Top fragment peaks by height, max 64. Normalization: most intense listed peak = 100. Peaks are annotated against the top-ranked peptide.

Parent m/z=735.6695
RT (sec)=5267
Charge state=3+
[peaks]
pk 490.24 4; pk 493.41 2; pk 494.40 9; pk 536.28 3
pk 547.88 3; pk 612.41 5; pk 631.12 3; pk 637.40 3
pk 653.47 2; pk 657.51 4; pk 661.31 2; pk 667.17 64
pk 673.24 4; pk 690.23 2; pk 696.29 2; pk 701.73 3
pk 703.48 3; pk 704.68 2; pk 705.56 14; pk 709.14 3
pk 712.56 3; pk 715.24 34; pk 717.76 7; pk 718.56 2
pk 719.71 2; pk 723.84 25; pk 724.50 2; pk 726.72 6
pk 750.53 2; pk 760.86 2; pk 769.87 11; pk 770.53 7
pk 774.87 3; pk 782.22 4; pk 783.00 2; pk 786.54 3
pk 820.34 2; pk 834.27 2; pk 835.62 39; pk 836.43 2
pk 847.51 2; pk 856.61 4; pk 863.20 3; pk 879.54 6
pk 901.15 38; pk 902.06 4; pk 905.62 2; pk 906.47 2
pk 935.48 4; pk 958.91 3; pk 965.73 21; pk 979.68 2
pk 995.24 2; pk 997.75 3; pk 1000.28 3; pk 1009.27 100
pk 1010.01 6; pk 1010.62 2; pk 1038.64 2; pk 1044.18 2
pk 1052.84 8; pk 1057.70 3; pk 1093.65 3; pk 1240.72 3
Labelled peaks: 494.40 -> y4; 657.51 -> y5; 786.54 -> y6; 612.41 -> y10 2+; 705.56 -> y11 2+; 769.87 -> y12 2+; 835.62 -> y13 2+; 901.15 -> y14 2+; 965.73 -> y15 2+; 1009.27 -> y16 2+; 1052.84 -> y17 2+; 536.28 -> b5; 667.17 -> b6; 774.87 -> b13 2+; 856.61 -> b14 2+
Possible sequences:
- TSSEMMEWEDGK[+8.0142]EYPVIR[+10.0083]	99%
Chemical formula: C82[13C]12H143N17[15N]6O33S2
Calculated mass: 2203.9885 Da
Error: -0.8 ppm
Share of listed intensity explained: 62%
Bond coverage: 11 of 17
Precursor neutral mass: 2203.987 Da

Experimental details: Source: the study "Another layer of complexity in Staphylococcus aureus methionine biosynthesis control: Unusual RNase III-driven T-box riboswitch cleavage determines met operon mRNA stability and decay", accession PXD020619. In terms of species, the sample is from Staphylococcus aureus subsp. aureus str. Newman. The digest was prepared with trypsin. Peptide fragmentation: CID. Expect fragment mass errors of up to 0.5 m/z.